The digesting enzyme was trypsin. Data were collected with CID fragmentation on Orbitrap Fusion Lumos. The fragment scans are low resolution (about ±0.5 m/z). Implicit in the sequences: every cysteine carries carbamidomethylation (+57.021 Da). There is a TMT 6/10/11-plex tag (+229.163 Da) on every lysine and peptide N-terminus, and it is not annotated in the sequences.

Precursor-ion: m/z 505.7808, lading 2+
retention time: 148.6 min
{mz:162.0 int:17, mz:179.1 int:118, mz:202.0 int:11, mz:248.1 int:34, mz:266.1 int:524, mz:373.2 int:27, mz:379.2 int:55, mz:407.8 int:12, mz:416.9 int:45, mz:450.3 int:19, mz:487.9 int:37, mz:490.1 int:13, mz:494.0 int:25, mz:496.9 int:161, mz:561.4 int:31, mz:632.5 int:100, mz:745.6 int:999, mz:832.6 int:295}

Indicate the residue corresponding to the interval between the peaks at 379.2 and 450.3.
The observed gap, 71.1, agrees with the residue mass of alanine (A), 71.0.

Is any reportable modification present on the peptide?
No, none to report.

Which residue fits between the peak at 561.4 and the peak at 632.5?
With a residue mass of 71.0, alanine (A) matches the gap of 71.1.

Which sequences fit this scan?
ALFAISC
Reliability: near certain

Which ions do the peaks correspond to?
y1+ = 179.1; y2+ = 266.1; y3+ = 379.2; y4+ = 450.3; b3+ = 561.4; b4+ = 632.5; b5+ = 745.6; b6+ = 832.6; y2-H2O+ = 248.1; parent-H2O++ = 496.9

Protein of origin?
Hsp70-binding protein 1 (HSPBP1, Q9NZL4), residues 208 to 214.